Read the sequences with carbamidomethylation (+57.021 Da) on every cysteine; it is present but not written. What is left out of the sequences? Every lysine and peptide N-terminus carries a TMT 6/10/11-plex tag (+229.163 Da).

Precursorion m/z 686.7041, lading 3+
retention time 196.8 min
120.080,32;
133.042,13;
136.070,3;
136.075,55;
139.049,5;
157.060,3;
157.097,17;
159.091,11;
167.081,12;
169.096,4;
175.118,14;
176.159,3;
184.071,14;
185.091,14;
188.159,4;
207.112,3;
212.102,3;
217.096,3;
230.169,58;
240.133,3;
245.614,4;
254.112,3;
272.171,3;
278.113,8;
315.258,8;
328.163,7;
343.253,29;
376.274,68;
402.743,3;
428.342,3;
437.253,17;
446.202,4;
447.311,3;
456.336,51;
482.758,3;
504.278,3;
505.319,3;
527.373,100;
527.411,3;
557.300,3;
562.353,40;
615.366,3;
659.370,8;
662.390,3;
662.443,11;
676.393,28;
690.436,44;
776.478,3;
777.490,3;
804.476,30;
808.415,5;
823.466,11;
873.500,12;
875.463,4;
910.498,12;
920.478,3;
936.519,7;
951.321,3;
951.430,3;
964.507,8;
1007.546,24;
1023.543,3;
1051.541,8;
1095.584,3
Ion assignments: 376.27 y1 +K; 562.35 y2 +W; 676.39 y3 +N; 823.47 y4 +F; 910.50 y5 +S; 1007.55 y6 +P; 504.28 y6^2+; 343.25 b1 +L; 456.34 b2 +L; 527.37 b3 +A; 690.44 b4 +Y; 804.48 b5 +N; 964.51 b6 +C; 1051.54 b7 +S; 659.37 y3-NH3; 315.26 a1; 428.34 a2; 662.44 a4; 776.48 a5; 936.52 a6; 1023.54 a7; 157.10 internal-SP-CO; 167.08 internal-SP-H2O; 185.09 internal-SP; 278.11 internal-YN; 446.20 internal-PSFN; 120.08 imm. F; 133.04 imm. C(cam); 136.08 imm. Y; 159.09 imm. W; 230.17 tag ion
Hits: {"LLAYNCSPSFNWK": "99%"}
Calculated monoisotopic mass: 2057.0810 Da
Mass error: +4.6 ppm
Cleavages seen: 12 of 12
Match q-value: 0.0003
Observed mass: 2057.090 Da

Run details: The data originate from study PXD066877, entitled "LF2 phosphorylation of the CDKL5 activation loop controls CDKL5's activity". organism=Chlamydomonas reinhardtii. Sample conditions: method: TMT 6-plex, Q Exactive Plus. Digestion protease: trypsin. Method used for fragmentation: HCD.